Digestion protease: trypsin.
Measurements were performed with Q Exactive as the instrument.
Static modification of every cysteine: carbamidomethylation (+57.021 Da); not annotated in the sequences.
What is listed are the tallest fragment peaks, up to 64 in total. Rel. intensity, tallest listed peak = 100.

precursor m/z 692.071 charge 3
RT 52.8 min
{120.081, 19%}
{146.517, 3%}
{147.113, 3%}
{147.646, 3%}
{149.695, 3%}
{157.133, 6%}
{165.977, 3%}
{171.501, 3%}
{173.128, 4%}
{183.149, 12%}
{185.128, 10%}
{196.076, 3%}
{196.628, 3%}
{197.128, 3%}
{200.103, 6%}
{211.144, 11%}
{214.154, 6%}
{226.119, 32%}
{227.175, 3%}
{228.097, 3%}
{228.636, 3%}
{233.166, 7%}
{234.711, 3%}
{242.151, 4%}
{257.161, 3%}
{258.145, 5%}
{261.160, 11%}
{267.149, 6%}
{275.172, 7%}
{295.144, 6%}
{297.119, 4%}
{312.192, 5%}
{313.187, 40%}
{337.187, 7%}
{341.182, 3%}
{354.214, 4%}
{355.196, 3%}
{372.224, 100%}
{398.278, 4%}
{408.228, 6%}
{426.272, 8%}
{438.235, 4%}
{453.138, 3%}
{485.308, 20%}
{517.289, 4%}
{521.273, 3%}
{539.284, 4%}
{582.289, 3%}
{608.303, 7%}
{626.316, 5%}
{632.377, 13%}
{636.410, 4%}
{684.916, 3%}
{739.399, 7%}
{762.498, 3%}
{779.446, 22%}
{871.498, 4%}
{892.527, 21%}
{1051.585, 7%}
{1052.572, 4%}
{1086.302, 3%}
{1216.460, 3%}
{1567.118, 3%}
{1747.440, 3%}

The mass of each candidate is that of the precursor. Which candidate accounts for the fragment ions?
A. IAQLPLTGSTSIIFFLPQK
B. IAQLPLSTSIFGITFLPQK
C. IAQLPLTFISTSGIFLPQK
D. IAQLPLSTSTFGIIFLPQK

Option A.

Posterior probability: 0.99
Fragment assignments:
147.11 y1
275.17 y2
372.22 y3
485.31 y4
632.38 y5
779.45 y6
892.53 y7
185.13 b2
313.19 b3
426.27 b4
636.41 b6
257.16 y2-H2O
258.15 y2-NH3
354.21 y3-H2O
355.20 y3-NH3
1051.59 b11-H2O
1052.57 b11-NH3
157.13 a2
398.28 a4
183.15 internal LP-CO
200.10 internal AQ
211.14 internal LP
214.15 internal QL-CO
226.12 internal PQ
227.18 internal II
233.17 internal IF-CO
242.15 internal QL
261.16 internal IF
267.15 internal FF-CO
295.14 internal FF
312.19 internal PLT
408.23 internal IFF
120.08 imm(F)